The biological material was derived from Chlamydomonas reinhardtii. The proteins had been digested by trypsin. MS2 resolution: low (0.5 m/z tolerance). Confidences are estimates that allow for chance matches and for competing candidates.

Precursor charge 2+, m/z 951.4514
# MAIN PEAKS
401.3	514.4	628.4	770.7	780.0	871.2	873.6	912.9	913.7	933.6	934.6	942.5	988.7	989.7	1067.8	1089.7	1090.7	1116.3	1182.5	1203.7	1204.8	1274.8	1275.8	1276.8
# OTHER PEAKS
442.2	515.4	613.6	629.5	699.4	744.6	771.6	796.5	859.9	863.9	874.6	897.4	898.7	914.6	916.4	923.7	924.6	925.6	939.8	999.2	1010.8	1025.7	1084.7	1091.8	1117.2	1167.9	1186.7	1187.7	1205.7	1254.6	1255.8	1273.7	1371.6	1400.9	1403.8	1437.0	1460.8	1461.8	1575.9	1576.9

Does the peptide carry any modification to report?
No modification to report.

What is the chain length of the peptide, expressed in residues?
Its length is 16 residues.

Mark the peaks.
401.3 = y3+, 514.4 = y4+, 613.6 = y5+, 744.6 = y6+, 873.6 = y7+, 988.7 = y8+, 1089.7 = y9+, 1203.7 = y10+, 1274.8 = y11+, 1403.8 = y12+, 1460.8 = y13+, 1575.9 = y14+, 442.2 = b3+, 628.4 = b5+, 699.4 = b6+, 1186.7 = y10-NH3+, 897.4 = b8-NH3+, 1371.6 = b12-NH3+, 942.5 = prec-H2O++, 515.4 = y4+ iso1, 629.5 = b5+ iso1, 1090.7 = y9+ iso1, 1187.7 = y10-NH3+ iso1, 1204.8 = y10+ iso1, 1275.8 = y11+ iso1, 1461.8 = y13+ iso1, 1576.9 = y14+ iso1

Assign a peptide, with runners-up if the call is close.
YYDGEANTDEMVLLIR
Reliability: confident
Close rivals: nothing close